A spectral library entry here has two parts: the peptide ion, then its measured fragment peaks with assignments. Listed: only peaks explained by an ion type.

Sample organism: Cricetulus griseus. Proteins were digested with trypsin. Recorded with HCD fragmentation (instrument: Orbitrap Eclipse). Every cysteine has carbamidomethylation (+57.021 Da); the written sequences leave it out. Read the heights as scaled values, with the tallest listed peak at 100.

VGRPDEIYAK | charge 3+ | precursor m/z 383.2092
112.087  2 [R-NH3 immonium]
129.102  42 [a2+]
130.086  26 [y1-NH3+]
136.076  53 [Y immonium]
147.113  43 [y1+]
157.097  2 [b2+]
185.092  2 [internal PD-CO]
200.140  8 [y2-H2O+]
201.124  5 [y2-NH3+]
207.113  6 [internal YA-CO]
213.087  2 [internal PD]
214.130  9 [internal GR]
215.139  2 [internal EI-CO]
218.150  40 [y2+]
235.108  3 [internal YA]
243.135  1 [internal EI]
249.160  3 [internal IY-CO]
263.143  2 [b5++]
277.155  2 [internal IY]
313.199  4 [b3+]
327.664  2 [b6++]
342.130  4 [internal PDE]
381.214  30 [y3+]
409.210  1 [y7-H2O++]
418.214  5 [y7++]
426.211  26 [internal GRPD]
455.214  2 [internal PDEI]
494.298  8 [y4+]
496.264  3 [y8++]
515.771  6 [y9-H2O++]
524.776  100 [y9++]
605.330  2 [y5-H2O+]
618.280  1 [internal PDEIY]
623.341  4 [y5+]
626.327  7 [a6+]
654.322  32 [b6+]
738.369  2 [y6+]
767.406  6 [b7+]
835.421  8 [y7+]
Confidence in the match: almost certain

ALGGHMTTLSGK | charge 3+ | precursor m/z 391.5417
110.071  47 [H immonium]
129.102  41 [y1-H2O+]
130.086  17 [y1-NH3+]
143.118  3 [internal LG-CO]
147.113  25 [y1+]
157.134  100 [a2+]
167.093  4 [internal GH-CO]
171.113  2 [internal LG]
185.129  15 [b2+]
186.124  10 [y2-H2O+]
187.108  5 [y2-NH3+]
187.144  3 [internal TL-CO]
195.088  8 [internal GH]
201.124  4 [internal LS]
204.135  32 [y2+]
215.139  5 [internal TL]
252.110  53 [internal GGH]
269.107  9 [internal HM]
273.156  4 [y3-H2O+]
291.167  48 [y3+]
365.194  5 [internal LGGH]
369.200  5 [y7++]
383.150  12 [internal GGHM]
404.251  12 [y4+]
428.721  7 [y8-H2O++]
437.727  47 [y8++]
466.238  11 [y9++]
485.743  11 [y10-H2O++]
494.748  59 [y10++]
505.299  13 [y5+]
551.290  13 [y11++]
588.336  3 [y6-H2O+]
606.346  44 [y6+]
719.376  6 [y7-H2O+]
737.387  50 [y7+]
Confidence in the match: almost certain

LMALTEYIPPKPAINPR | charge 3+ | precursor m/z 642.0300
175.119  22 [y1+]
217.137  51 [a2+]
245.132  31 [b2+]
272.173  5 [y2+]
316.170  19 [b3+]
323.209  9 [internal PPK]
394.162  12 [internal TEY]
495.299  79 [y9++]
507.248  7 [internal LTEY]
667.390  17 [y6+]
697.895  6 [y12++]
698.396  6 [y12++ M+1]
748.418  24 [y13++]
804.960  14 [y14++]
840.479  47 [y15++]
892.537  13 [y8+]
905.996  11 [y16++]
989.590  100 [y9+]
1102.673  7 [y10+]
Confidence in the match: almost certain

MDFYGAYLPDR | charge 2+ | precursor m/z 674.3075
120.081  49 [F immonium]
136.076  24 [Y immonium]
175.119  29 [y1+]
219.080  9 [a2+]
247.075  46 [b2+]
292.129  5 [internal YGA]
368.161  5 [internal FYG]
370.173  7 [y3-NH3+]
387.199  30 [y3+]
394.143  30 [b3+]
469.229  7 [y8-NH3++]
500.283  15 [y4+]
663.345  33 [y5+]
734.383  21 [y6+]
791.405  100 [y7+]
954.468  46 [y8+]
1101.535  16 [y9+]
1216.562  12 [y10+]
Confidence in the match: almost certain